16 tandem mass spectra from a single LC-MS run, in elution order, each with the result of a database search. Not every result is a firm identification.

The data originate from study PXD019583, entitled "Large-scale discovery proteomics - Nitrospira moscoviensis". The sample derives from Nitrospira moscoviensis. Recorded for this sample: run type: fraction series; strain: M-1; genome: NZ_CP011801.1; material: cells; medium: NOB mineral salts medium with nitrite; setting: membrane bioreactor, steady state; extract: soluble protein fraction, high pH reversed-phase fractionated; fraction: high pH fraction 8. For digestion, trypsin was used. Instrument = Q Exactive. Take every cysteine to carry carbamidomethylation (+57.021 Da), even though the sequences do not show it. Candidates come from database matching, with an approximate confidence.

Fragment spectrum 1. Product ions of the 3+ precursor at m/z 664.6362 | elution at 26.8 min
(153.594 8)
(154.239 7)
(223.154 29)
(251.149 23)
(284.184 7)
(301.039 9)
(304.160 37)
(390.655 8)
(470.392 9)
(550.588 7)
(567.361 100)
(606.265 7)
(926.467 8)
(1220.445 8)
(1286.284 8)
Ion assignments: 223.154: a2+; 251.149: b2+; 304.160: y2+; 606.265: y11++
Rank 1: HLLACGGAPETDHAAADER isolated at M+1 (60%)
Measured neutral mass: 1990.887 Da (M+1 peak)

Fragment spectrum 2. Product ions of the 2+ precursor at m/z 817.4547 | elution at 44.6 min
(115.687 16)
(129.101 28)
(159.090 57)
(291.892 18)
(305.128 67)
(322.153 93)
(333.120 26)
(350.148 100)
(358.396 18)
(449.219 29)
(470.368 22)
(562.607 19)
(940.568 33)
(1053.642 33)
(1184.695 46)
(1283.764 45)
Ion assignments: 129.101: y1-H2O+; 159.090: imm W; 322.153: a2+; 350.148: b2+; 449.219: b3+; 940.568: y8+; 1053.642: y9+; 1184.695: y10+; 1283.764: y11+
Rank 1: WYVMIQRPLGNKK isolated at M+1 (90%)
Share of listed intensity explained: 71%
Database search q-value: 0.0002
Species: Nitrospira moscoviensis
Measured neutral mass: 1632.895 Da (M+1 peak)
Residues the ladder does not order: W1-Y2, Q6-K13

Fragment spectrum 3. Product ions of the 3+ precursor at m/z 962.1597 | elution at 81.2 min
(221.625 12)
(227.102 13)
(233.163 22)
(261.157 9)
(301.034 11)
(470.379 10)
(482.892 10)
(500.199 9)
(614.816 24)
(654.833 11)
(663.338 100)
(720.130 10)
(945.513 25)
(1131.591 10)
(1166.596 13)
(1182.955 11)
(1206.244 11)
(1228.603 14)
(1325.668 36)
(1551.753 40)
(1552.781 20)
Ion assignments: 227.102: internal-PE; 233.163: a2+; 261.157: b2+; 614.816: y13++; 654.833: y14-NH3++; 663.338: y14++; 945.513: y10+; 1131.591: y12+; 1228.603: y13+; 1325.668: y14+; 1551.753: y16+
Rank 1: FLADGLTGLTELTPEPPADGSSASGKPVR isolated at M+1 (60%)
Measured neutral mass: 2883.457 Da (M+1 peak)

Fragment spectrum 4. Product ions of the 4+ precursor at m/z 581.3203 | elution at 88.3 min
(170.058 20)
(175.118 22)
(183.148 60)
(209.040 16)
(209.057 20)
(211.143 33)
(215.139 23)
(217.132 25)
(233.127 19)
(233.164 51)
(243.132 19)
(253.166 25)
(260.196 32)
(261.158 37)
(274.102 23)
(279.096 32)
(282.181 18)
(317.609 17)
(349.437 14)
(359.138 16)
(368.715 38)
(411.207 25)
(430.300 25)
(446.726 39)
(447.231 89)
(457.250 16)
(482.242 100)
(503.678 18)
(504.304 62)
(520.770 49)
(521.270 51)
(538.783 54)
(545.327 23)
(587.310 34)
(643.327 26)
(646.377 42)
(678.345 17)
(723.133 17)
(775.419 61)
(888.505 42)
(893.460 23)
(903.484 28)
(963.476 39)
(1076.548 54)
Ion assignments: 260.196: y2+; 274.102: internal-TDG; 282.181: internal-ALP; 411.207: b7++; 430.300: y4+; 446.726: b8++; 447.231: b8++ 13C; 482.242: b9++; 538.783: b10++; 545.327: y5+; 587.310: b11++; 646.377: y6+; 775.419: y7+; 888.505: y8+; 963.476: b9+; 1076.548: b10+
Rank 1: FSHAHLQAALPLFLETDGLLK isolated at M+1 (99%)
Share of listed intensity explained: 47%
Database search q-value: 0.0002
Species: Nitrospira moscoviensis
Measured neutral mass: 2321.252 Da (M+1 peak)
Residues the ladder does not order: F1-Q7, L12-F13, G18-L19, L20-K21

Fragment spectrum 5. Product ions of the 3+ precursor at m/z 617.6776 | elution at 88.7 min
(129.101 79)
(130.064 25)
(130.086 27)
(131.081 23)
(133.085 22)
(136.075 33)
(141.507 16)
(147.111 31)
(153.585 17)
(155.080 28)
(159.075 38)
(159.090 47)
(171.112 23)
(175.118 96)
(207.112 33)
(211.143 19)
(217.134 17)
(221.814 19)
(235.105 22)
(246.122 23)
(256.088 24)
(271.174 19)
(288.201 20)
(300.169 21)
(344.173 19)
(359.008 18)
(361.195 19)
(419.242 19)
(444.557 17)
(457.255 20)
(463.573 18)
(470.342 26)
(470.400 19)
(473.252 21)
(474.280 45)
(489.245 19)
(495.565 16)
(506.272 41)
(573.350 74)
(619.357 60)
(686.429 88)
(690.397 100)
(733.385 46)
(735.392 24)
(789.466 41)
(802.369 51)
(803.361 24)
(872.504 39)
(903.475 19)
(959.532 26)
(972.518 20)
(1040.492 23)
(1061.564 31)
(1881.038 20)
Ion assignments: 175.118: y1+; 271.174: y2-NH3+; 288.201: y2+; 419.242: y3+; 489.245: y4-NH3+; 506.272: y4+; 619.357: y5+; 690.397: y6+; 733.385: b7+; 789.466: y7+; 972.518: b10-H2O+; 1061.564: b11+
Rank 1: KFGSEALLGSAVALSMIR isolated at M+1 (90%)
Share of listed intensity explained: 30%
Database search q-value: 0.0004
Species: Nitrospira moscoviensis
Measured neutral mass: 1850.011 Da (M+1 peak)
Residues the ladder does not order: K1-L7, L8-A11

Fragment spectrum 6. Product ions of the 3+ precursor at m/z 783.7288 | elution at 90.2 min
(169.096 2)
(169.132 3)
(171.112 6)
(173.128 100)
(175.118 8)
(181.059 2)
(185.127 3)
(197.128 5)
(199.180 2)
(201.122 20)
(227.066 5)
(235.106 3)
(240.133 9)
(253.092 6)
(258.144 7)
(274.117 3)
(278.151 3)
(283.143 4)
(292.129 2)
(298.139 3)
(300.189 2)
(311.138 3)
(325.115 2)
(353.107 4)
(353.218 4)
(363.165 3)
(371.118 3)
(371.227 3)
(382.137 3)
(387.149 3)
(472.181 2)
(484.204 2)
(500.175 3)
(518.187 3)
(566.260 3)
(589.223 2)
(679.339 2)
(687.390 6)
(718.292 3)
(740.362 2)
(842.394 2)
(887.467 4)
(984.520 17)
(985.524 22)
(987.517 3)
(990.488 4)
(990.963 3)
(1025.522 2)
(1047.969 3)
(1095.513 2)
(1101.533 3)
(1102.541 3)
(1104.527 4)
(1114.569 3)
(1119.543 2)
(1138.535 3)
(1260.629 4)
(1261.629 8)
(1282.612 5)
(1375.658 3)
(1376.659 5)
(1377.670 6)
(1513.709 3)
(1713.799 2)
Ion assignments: 171.112: b2+; 240.133: b3-H2O+; 258.144: b3+; 278.151: y2+; 353.218: b4-H2O+; 371.227: b4+; 740.362: y6+; 1101.533: b20++; 1119.543: y9+; 1282.612: y10+; 1377.670: y11-H2O+
Rank 1: AVSLVGDDPVIYEHLGEIYMK isolated at M+1 (90%)
Share of listed intensity explained: 13%
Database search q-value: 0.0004
Species: Nitrospira moscoviensis
Measured neutral mass: 2348.165 Da (M+1 peak)
Residues the ladder does not order: A1-V2, V5-I11, E13-L15, G16-Y19

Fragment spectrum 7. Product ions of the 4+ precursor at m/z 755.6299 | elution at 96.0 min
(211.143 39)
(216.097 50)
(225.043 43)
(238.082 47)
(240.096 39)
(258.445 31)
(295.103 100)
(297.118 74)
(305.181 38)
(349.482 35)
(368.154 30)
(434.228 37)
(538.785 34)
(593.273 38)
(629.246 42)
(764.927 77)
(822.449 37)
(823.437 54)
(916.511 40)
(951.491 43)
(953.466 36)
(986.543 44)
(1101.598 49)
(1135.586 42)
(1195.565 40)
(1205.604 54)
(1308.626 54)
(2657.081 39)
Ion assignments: 240.096: b2-H2O+; 297.118: b3-H2O+; 305.181: y3+; 368.154: b4-H2O+; 434.228: y4+; 629.246: b6+; 764.927: y14++; 822.449: y15++; 986.543: y18++; 1205.604: y11+
Rank 1: EQGAQDFVTASQLDPILAHLEALHESAK isolated at M+1 (85%)
Share of listed intensity explained: 37%
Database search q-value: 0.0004
Species: Nitrospira moscoviensis
Measured neutral mass: 3018.490 Da (M+1 peak)
Residues the ladder does not order: E1-D6, F7-A10, S11-L13, P15-L17, A18-H24, S26-K28

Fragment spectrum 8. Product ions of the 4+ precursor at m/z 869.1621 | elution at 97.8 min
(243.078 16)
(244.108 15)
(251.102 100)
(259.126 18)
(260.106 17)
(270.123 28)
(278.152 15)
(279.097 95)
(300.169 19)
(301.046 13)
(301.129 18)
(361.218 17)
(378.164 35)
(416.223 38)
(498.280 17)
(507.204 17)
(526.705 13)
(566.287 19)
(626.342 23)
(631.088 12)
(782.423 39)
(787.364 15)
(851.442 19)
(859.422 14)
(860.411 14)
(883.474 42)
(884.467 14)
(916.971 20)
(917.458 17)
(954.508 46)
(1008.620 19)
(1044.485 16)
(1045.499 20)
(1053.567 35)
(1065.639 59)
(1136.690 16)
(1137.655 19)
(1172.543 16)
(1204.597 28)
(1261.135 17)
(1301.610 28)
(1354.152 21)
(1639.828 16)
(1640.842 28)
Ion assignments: 251.102: a2+; 260.106: internal-MQ; 279.097: b2+; 300.169: internal-WL; 361.218: y3+; 378.164: b3+; 498.280: y4+; 507.204: b4+; 626.342: y5+; 782.423: y7+; 883.474: y8+; 954.508: y9+; 1053.567: y10+; 1204.597: y21++; 1261.135: y22++; 1354.152: y23++; 1640.842: y15+
Rank 1: DYVEMQWLMLQ[Deamidated]QEHPEDFVVATGVQHSVR isolated at M+1 (35%); DYVEMQWLMLQQ[Deamidated]EHPEDFVVATGVQHSVR isolated at M+1 (30%); DYVEMQWLMLQQEHPEDFVVATGVQHSVR isolated at M+2 (15%)
The 1 Da shift has two readings: isotope or deamidation.
Species: Nitrospira moscoviensis
Measured neutral mass: 3472.619 Da (M+1 peak)

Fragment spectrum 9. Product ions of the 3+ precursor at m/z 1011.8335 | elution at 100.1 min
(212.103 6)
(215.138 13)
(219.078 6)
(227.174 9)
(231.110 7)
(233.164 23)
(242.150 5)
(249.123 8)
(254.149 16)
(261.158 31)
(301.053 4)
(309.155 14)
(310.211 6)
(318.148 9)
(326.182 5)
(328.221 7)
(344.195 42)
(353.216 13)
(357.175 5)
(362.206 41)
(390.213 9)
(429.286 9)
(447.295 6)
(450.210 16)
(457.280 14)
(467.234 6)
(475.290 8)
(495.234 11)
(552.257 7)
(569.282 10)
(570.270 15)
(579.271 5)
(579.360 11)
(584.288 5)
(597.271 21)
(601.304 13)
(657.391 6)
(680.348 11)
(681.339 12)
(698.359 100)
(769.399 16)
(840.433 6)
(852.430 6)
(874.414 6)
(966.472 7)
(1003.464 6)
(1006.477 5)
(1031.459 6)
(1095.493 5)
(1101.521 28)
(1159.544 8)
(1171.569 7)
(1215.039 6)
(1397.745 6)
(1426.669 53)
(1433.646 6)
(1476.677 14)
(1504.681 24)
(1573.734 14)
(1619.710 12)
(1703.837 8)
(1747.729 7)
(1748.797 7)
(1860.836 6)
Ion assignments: 212.103: internal-PN; 215.138: internal-TL; 227.174: internal-LL; 231.110: internal-FT-H2O; 233.164: a2+; 242.150: internal-LQ; 249.123: internal-FT; 261.158: b2+; 309.155: internal-PPN; 310.211: internal-TLL-H2O; 328.221: internal-TLL; 344.195: b3-H2O+; 357.175: internal-LQD; 362.206: b3+; 390.213: y3+; 447.295: a4+; 457.280: b4-H2O+; 475.290: b4+; 495.234: internal-PPNW; 552.257: internal-PPNWG; 601.304: y5+; 681.339: y6-NH3+; 698.359: y6+; 769.399: y7+; 840.433: y8+; 1101.521: y20++
Rank 1: LFTLLQDPFTDRPGMEPYAAAPPNWGK isolated at M+1 (90%)
Share of listed intensity explained: 54%
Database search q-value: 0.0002
Species: Nitrospira moscoviensis
Measured neutral mass: 3032.479 Da (M+1 peak)
Residues the ladder does not order: L1-F2, L5-D7, P8-A19, P23-N24, W25-K27

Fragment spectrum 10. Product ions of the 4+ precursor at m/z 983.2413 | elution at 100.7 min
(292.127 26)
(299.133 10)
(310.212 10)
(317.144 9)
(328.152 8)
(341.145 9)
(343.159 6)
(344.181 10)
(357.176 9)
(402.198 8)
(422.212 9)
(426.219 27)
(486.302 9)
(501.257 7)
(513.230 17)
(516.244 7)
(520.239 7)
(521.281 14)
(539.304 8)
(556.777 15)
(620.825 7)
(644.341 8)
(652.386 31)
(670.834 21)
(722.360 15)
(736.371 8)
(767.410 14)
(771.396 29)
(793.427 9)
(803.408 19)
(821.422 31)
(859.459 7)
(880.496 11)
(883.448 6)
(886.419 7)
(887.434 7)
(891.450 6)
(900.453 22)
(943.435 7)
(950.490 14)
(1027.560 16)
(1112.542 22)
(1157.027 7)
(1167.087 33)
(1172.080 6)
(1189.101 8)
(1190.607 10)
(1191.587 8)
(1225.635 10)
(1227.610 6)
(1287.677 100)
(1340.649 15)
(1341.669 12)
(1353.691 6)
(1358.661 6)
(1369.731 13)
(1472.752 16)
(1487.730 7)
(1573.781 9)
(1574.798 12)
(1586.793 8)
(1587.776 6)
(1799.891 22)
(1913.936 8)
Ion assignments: 292.127: internal-YQ; 299.133: internal-STQ-H2O; 317.144: internal-STQ; 328.152: internal-PET; 341.145: internal-NPE; 357.176: internal-QLD; 422.212: b5+; 426.219: y4+; 513.230: internal-PETGQ; 520.239: internal-YQLD; 521.281: b6+; 539.304: y5+; 556.777: b12++; 644.341: y11++; 652.386: y6+; 670.834: b14++; 722.360: b9+; 767.410: y7+; 793.427: a10+; 803.408: b10-H2O+; 821.422: b10+; 880.496: y8+; 891.450: y16-H2O++; 900.453: y16++; 1027.560: y9+; 1112.542: b12+; 1172.080: y21++; 1225.635: b13+; 1287.677: y11+; 1340.649: b14+; 1472.752: y13+; 1487.730: b15+; 1573.781: y14+; 1574.798: y14+ 13C; 1586.793: b16+; 1799.891: y16+; 1913.936: y17+
Rank 1: LGGGHVGGSVYQLDFVSTQINPETGQPYFLDLIGGHR isolated at M+1 (98%)
Share of listed intensity explained: 70%
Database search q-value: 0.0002
Species: Nitrospira moscoviensis
Measured neutral mass: 3928.936 Da (M+1 peak)
Residues the ladder does not order: L1-H5, G7-S9, Y11-Q12, S17-I20, P22-E23, G25-Q26, P27-Y28, G34-R37

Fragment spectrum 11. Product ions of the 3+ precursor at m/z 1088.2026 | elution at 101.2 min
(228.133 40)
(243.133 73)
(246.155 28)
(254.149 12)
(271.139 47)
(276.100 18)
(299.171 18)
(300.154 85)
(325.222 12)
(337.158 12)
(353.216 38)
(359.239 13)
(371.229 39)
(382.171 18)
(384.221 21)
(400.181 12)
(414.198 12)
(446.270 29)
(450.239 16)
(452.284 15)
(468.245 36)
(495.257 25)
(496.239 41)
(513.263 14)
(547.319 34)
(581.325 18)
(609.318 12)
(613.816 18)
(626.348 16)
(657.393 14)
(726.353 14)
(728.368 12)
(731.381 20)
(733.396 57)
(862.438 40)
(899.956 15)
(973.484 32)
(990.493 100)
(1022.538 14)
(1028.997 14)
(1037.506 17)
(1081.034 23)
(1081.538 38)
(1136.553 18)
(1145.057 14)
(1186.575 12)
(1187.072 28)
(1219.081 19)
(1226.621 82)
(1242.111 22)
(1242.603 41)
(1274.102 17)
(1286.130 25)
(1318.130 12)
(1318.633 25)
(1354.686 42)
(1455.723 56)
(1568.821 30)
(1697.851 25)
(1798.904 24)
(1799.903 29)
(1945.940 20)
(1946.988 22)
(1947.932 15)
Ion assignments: 228.133: internal-NL; 243.133: b2+; 246.155: y2+; 271.139: internal-GVN; 276.100: internal-QM[Oxidation]; 299.171: internal-NLA; 300.154: b3+; 359.239: y3+; 384.221: internal-GVNL; 400.181: internal-EGVN; 446.270: y4+; 495.257: b5-H2O+; 496.239: b5-NH3+; 513.263: b5+; 547.319: y5+; 609.318: b6-NH3+; 613.816: y10++; 626.348: b6+; 728.368: y12++; 733.396: y6+; 862.438: y7+; 899.956: y15++; 973.484: y16++; 990.493: y8+; 1028.997: y17-NH3++; 1037.506: y17++; 1081.034: y18++; 1081.538: p-H2O+++; 1136.553: y19-NH3++; 1145.057: y19++; 1226.621: y10+; 1274.102: y21-NH3++; 1286.130: y22-CH4SO++; 1318.130: y22++; 1318.633: y22++ 13C; 1354.686: y11+; 1455.723: y12+; 1568.821: y13+; 1697.851: y14+; 1798.904: y15+; 1799.903: y15+ 13C; 1945.940: y16+
Rank 1: LEGVNLAQM[Oxidation]QSQFTELTQHVQEWTSLAR isolated at M+2 (98%)
Share of listed intensity explained: 74%
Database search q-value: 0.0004
Species: Nitrospira moscoviensis
Measured neutral mass: 3261.586 Da (M+2 peak)
Residues the ladder does not order: L1-E2, V4-N5, A7-M9, H19-V20, A27-R28

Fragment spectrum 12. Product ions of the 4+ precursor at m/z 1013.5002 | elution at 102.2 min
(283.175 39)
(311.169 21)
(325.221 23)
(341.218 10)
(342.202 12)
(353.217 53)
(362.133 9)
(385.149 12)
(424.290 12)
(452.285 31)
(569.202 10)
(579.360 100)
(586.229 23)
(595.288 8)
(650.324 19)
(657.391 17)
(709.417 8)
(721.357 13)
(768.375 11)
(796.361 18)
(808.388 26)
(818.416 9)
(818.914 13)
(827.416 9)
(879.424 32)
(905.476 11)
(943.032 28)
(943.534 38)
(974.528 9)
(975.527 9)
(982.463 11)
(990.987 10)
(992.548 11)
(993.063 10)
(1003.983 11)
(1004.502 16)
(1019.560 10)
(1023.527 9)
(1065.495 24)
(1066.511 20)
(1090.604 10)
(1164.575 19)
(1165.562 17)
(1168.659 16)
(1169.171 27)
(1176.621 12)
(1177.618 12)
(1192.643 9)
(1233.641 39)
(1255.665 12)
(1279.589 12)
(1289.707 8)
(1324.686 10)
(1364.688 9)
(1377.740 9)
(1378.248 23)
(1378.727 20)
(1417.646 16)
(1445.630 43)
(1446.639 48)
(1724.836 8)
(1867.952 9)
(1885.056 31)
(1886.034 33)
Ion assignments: 341.218: b3+; 650.324: y6+; 721.357: y7+; 768.375: b15-NH3++; 808.388: y8+; 818.416: b16-H2O++; 818.914: b16-NH3++; 827.416: b16++; 879.424: y9+; 1019.560: b10+; 1065.495: y10+; 1090.604: b11+; 1164.575: y11+; 1177.618: b12+; 1324.686: b13+; 1364.688: y13+; 1724.836: y33-H2O++
Rank 1: IVQSGVAHVQASFNNTIVTITDMSGN[Deamidated]TVVWASAGNQGFK isolated at M+1 (40%); IVQSGVAHVQASFNNTIVTITDMSGNTVVWASAGNQGFK isolated at M+2 (20%); IVQSGVAHVQASFNN[Deamidated]TIVTITDMSGNTVVWASAGNQGFK isolated at M+1 (15%); IVQSGVAHVQASFN[Deamidated]NTIVTITDMSGNTVVWASAGNQGFK isolated at M+1 (15%)
The 1 Da shift has two readings: isotope or deamidation.
Species: Nitrospira moscoviensis
Measured neutral mass: 4049.972 Da (M+1 peak)

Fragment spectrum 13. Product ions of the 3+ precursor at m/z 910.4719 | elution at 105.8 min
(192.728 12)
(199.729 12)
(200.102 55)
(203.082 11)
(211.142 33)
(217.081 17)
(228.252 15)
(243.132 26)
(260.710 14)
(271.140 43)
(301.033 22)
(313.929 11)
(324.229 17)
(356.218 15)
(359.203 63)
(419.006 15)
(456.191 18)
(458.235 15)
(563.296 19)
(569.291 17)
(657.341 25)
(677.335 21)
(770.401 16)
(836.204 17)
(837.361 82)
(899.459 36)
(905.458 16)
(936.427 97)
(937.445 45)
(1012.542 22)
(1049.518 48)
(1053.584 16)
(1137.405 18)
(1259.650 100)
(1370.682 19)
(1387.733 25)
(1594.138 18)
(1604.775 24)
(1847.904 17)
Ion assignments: 200.102: b2+; 211.142: internal-PL; 217.081: internal-TD; 243.132: internal-LE; 271.140: b3+; 324.229: internal-PLI; 356.218: internal-LLE; 359.203: y3+; 456.191: b5-NH3+; 563.296: y5+; 657.341: b7+; 677.335: y6+; 837.361: y7+; 899.459: b9+; 936.427: y8+; 1012.542: b10+; 1049.518: y9+; 1259.650: y11+; 1370.682: y12-NH3+; 1387.733: y12+
Rank 1: AQAMAALLELITDQPLIVCNGFPSR isolated at M+1 (90%); AQAMAALLELITDQ[Deamidated]PLIVCNGFPSR (5%)
The 1 Da shift has two readings: isotope or deamidation.
Share of listed intensity explained: 70%
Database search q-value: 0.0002
Species: Nitrospira moscoviensis
Measured neutral mass: 2728.394 Da (M+1 peak)
Residues the ladder does not order: A1-Q2, M4-L7, L8-E9, I11-D13, P15-L16, G21-F22, P23-R25

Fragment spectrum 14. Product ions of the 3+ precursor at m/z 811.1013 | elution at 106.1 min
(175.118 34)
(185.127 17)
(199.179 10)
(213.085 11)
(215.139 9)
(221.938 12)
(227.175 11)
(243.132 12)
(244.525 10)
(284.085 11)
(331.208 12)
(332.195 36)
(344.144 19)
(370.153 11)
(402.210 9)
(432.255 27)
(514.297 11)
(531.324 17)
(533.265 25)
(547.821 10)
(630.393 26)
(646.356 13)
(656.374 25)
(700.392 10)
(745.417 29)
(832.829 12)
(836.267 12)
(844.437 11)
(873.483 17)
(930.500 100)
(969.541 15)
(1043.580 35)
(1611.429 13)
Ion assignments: 175.118: y1+; 185.127: b2+; 331.208: y3+; 332.195: b3+; 344.144: internal-VED; 432.255: y4+; 514.297: y5-NH3+; 531.324: y5+; 630.393: y6+; 873.483: y8+; 930.500: y9+; 1043.580: y10+
Rank 1: IAFIWNSIVEDVLGQDVVTGVR isolated at M+1 (90%); IAFIWN[Deamidated]SIVEDVLGQDVVTGVR (10%)
The 1 Da shift has two readings: isotope or deamidation.
Share of listed intensity explained: 56%
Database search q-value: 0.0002
Species: Nitrospira moscoviensis
Measured neutral mass: 2430.282 Da (M+1 peak)
Residues the ladder does not order: I1-A2, I4-V12, Q15-D16, G20-V21

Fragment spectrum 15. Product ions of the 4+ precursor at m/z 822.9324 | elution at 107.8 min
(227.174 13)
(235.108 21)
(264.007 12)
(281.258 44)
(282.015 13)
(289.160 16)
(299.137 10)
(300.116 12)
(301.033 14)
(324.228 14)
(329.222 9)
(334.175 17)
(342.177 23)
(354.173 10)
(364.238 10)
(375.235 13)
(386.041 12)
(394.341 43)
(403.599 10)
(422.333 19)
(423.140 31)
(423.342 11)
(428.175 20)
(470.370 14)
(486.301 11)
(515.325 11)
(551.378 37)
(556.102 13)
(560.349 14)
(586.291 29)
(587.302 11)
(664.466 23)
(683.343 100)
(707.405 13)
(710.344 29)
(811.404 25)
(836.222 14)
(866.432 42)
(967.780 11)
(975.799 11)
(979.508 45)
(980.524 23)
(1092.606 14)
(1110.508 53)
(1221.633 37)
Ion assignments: 235.108: b2+; 289.160: y2+; 300.116: internal-PSD; 324.228: internal-PLL; 334.175: b3+; 342.177: y6++; 428.175: internal-PSDQ; 560.349: b5+; 586.291: y5+; 683.343: y6+; 811.404: y7+; 1110.508: y10+
Rank 1: YAVLLLFPLLVGWQTFGSTAPSDQPPAENR isolated at M+1 (90%)
Share of listed intensity explained: 35%
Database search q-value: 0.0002
Species: Nitrospira moscoviensis
Measured neutral mass: 3287.700 Da (M+1 peak)
Residues the ladder does not order: Y1-A2, L6-A20, P21-D23, P26-E28, N29-R30

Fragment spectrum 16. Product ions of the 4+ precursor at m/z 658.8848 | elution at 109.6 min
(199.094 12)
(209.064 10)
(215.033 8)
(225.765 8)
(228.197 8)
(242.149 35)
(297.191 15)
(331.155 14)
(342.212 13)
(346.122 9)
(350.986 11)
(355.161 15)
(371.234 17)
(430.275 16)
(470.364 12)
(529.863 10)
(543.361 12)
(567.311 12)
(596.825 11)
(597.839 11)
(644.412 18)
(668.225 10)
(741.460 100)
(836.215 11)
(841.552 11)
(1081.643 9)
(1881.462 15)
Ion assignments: 242.149: b3+; 342.212: y3-NH3+; 355.161: internal-PGAE; 371.234: y7++; 430.275: y4+; 543.361: y5+; 567.311: internal-PGAELV; 644.412: y6+; 741.460: y7+; 1081.643: y23++
Rank 1: VAAMPGAELVISAIVGAAGLVPTLAAIR isolated at M+1 (60%)
Measured neutral mass: 2631.510 Da (M+1 peak)